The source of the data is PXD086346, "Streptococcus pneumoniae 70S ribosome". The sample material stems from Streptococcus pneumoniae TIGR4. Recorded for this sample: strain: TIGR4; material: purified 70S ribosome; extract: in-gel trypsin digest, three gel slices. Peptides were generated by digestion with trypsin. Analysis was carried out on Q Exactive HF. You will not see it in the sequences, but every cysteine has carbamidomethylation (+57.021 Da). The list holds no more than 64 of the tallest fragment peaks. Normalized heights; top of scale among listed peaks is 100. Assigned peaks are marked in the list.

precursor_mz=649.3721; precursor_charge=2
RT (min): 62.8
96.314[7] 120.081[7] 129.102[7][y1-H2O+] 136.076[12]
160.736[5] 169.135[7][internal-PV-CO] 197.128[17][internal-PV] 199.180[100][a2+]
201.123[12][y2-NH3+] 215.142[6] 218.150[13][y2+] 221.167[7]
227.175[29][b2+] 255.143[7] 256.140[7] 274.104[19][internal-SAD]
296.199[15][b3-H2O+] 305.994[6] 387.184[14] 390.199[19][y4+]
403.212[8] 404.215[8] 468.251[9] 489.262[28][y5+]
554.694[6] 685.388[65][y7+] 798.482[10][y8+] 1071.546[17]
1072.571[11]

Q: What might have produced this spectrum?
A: IISADIPVVGDAK
Probability: 99%

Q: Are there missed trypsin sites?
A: Count: 0.

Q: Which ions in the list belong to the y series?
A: y2, y4, y5, y7 and y8.